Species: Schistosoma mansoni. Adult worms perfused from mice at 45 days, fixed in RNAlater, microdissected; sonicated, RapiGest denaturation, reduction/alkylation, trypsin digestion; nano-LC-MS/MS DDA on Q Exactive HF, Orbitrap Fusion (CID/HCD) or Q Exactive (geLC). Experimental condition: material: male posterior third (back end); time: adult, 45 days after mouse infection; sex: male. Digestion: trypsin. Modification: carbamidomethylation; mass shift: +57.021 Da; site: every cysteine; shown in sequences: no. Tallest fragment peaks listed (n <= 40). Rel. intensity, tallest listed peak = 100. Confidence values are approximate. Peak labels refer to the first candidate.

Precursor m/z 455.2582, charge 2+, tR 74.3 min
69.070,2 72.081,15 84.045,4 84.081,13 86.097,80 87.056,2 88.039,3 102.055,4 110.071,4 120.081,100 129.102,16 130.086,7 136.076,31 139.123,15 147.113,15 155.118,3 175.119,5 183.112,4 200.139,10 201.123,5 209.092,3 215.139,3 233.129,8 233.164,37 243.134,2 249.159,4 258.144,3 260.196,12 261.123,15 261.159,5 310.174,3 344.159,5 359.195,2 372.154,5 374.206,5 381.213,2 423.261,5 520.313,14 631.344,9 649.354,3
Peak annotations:
ion	m/z
y_1 +K	147.113
y_2 +L	260.196
y_3 +Y	423.261
y_4 +P	520.313
y_5 +E	649.354
b_2 +FI	261.159
y_1-H2O	129.102
y_1-NH3	130.086
y_5-H2O	631.344
a_2	233.164
internal IE-CO	215.139
internal PY-CO	233.129
internal IE	243.134
internal PY	261.123
internal PYL	374.206
immonium E-H2O	84.045
immonium K-NH3	84.081
immonium L/I	86.097
immonium E	102.055
immonium F	120.081
immonium Y	136.076
Ranking: {"FIEPYLK": "99%"}
Mods: none; Formula: C46H68N8O11; Explained intensity: 81%; Bond coverage: 5 of 6; Organism: Schistosoma mansoni; Observed mass: 908.502 Da